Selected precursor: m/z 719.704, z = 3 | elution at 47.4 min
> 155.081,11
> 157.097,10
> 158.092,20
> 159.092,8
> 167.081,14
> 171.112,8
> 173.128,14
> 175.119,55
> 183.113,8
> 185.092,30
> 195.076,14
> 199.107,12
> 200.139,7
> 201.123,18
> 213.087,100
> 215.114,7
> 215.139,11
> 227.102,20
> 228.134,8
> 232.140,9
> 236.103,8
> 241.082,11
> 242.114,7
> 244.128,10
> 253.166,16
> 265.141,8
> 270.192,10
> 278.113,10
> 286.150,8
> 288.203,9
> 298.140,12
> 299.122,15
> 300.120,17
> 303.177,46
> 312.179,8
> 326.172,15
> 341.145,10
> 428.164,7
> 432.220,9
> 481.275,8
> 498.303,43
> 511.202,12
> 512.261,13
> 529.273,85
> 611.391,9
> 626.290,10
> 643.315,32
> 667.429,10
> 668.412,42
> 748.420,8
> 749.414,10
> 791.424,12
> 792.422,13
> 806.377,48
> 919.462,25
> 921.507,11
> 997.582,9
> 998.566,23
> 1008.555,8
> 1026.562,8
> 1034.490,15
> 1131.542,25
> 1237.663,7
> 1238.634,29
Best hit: LRLN(+0.98)IGPSSSPDIYNPEAGR - very high, 98%
PTMs: deamidation on N4
Formula: C93H149N27O32
Monoisotopic mass: 2156.0862 Da
Intensity explained: 78%
Bond coverage: 14 of 19
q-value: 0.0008
Neutral mass: 2156.090 Da
Identified fragments: [(213.087, "PD internal"), (529.273, "y5"), (175.119, "y1"), (806.377, "y7"), (303.177, "y3"), (498.303, "b4"), (668.412, "b6"), (643.315, "y6"), (185.092, "PS internal"), (1238.634, "b12"), (1131.542, "y10"), (919.462, "y8"), (998.566, "a10"), (227.102, "PE internal"), (158.092, "y1-NH3"), (300.120, "SPD internal"), (253.166, "b2-NH3"), (326.172, "PDI internal"), (1034.490, "y9"), (167.081, "PS-H2O internal"), (298.140, "PEA internal"), (199.107, "PE-CO internal"), (921.507, "b9-H2O"), (155.081, "GP internal"), (157.097, "PS-CO internal"), (270.192, "b2"), (626.290, "y6-NH3"), (278.113, "YN internal"), (341.145, "NPE internal"), (432.220, "y4"), (232.140, "y2"), (611.391, "b5"), (286.150, "y3-NH3"), (1026.562, "b10"), (265.141, "y5(2+)"), (1008.555, "b10-H2O"), (171.112, "IG internal"), (481.275, "b4-NH3"), (215.114, "y2-NH3"), (242.114, "GPS internal")]

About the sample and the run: Proteolysis: trypsin. Peptides were fragmented with HCD.